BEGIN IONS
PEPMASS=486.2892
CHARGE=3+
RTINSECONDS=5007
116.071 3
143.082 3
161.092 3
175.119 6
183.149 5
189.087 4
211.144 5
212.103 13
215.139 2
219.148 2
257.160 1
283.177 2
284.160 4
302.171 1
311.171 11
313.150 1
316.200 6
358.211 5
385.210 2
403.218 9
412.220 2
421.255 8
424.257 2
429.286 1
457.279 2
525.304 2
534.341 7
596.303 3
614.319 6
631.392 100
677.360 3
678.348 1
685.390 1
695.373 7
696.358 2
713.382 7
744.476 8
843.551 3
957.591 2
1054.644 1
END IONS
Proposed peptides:
* STLTPNVLPLFVR [99%]
Modified residues: none | Monoisotopic mass: 1455.8449 Da | Precursor mass error: +0.6 ppm | Cleavages seen: 11 of 12 | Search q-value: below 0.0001 | Taxon: Sordaria macrospora | Peptide ends: one end was not made by the enzyme | Order not fixed by the main ion series: F11-V12
Peaks accounted for: a2 161.092; y1 175.119; internal LP-CO 183.149; b2 189.087; internal LP 211.144; internal PN 212.103; internal TL 215.139; y2-NH3 257.160; b3-H2O 284.160; b3 302.171; internal PNV 311.171; internal TPN 313.150; y5++ 316.200; internal PLF 358.211; b4-H2O 385.210; b4 403.218; internal TPNV 412.220; y3 421.255; internal PNVL 424.257; y12+++ 457.279; y4 534.341; b6-H2O 596.303; b6 614.319; y5 631.392; a7 685.390; b7-H2O 695.373; b7-NH3 696.358; b7 713.382; y6 744.476; y7 843.551; y8 957.591; y9 1054.644

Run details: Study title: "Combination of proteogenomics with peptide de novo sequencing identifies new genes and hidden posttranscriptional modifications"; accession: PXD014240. The sample material stems from Sordaria macrospora. Conditions of this sample: strain: R19027 (wild type); genotype: wild type; genome: PRJNA391581; material: mycelium; time: 7 days; medium: BMM liquid medium; method: trypsin digestion, pH 8. The digest was prepared with trypsin.